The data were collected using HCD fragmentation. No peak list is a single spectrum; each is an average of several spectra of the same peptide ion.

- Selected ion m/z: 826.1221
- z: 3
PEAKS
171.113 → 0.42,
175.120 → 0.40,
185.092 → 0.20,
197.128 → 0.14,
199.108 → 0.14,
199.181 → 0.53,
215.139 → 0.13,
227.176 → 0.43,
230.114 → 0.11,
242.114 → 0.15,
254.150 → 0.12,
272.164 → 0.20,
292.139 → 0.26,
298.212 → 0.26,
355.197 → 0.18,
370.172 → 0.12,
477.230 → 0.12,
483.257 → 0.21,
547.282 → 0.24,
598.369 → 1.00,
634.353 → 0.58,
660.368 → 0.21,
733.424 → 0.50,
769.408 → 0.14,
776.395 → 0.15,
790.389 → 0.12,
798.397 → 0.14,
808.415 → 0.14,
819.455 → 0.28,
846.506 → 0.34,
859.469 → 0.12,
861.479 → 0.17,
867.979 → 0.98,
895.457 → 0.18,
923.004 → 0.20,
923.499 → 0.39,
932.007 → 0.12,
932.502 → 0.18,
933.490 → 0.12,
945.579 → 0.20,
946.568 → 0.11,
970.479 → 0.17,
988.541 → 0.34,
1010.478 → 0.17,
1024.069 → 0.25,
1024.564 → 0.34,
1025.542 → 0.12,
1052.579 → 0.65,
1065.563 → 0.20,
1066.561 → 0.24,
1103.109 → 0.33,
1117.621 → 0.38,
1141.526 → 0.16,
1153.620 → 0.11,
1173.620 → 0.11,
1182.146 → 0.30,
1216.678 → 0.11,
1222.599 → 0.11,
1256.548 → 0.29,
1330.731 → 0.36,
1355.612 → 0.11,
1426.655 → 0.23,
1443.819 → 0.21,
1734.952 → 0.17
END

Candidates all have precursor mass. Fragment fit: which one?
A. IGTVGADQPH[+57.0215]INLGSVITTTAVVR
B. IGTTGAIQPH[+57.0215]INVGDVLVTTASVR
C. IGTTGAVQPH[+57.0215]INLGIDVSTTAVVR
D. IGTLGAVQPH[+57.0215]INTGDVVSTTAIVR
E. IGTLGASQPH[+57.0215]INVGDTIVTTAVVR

Candidate B. The counts of b and y ions that match are 14 for A, 21 for B, 11 for C, 9 for D and 7 for E.

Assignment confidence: 99%
Identified fragments:
867.979	y16^2
1052.579	y20^2
634.353	y6
733.424	y7
171.113	b2
175.120	y1
923.499	y17-NH3^2
1117.621	y11
1330.731	y13
1024.564	y19^2 M+1
988.541	y18^2
846.506	y8
1103.109	y21^2
1182.146	y23^2
819.455	y15^2
292.139	PH[+57.0215] internal
1024.069	y19^2
483.257	b6-H2O
1443.819	y14
945.579	y9
923.004	y17-H2O^2
272.164	b3
355.197	b4-H2O
932.502	y17^2 M+1
1734.952	y16
254.150	b3-H2O
859.469	y16-NH3^2
932.007	y17^2
1153.620	y22^2
1216.678	y12
946.568	y9 M+1
230.114	TGA internal
1173.620	y23-NH3^2